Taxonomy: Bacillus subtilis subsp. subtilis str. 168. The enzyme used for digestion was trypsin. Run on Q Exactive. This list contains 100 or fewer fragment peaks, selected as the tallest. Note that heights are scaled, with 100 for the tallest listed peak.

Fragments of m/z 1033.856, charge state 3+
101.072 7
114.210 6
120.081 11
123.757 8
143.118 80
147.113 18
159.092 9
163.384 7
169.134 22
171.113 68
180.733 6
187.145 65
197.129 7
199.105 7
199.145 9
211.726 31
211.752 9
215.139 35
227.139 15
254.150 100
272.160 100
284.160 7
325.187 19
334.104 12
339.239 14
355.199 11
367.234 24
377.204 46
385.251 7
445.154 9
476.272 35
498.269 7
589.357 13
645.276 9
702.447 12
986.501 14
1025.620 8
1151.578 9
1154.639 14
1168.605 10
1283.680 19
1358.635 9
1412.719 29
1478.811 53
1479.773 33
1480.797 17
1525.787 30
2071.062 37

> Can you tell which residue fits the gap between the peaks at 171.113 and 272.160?
That is a gap of 101.047, so it matches threonine (T) (residue mass 101.048).

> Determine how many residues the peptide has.
28 residues.

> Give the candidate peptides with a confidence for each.
GITLTDDDVVVGM[Oxidation]EILEEESHVLIVTEK
Confidence: 99%

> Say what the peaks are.
143.12 (a2), 147.11 (y1), 171.11 (b2), 187.15 (internal IT-CO), 197.13 (internal IT-H2O), 199.15 (internal VV), 215.14 (internal IT), 254.15 (b3-H2O), 272.16 (b3), 334.10 (internal GM[Oxidation]E), 367.23 (b4-H2O), 377.20 (y3), 445.15 (internal DDDV), 476.27 (y4), 589.36 (y5), 702.45 (y6), 986.50 (y17++), 1154.64 (y10), 1283.68 (y11), 1412.72 (y12), 2071.06 (y18)

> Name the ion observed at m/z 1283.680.
mz=1283.680; ion=y11; description=the last 11 residues (EESHVLIVTEK), charge 1+

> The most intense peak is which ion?
At m/z 254.150: b3-H2O, corresponding to the first 3 residues (GIT), charge 1+ after loss of water.

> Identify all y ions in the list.
y1, y3, y4, y5, y6, y10, y11, y12, y17 and y18.

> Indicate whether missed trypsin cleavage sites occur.
None were missed.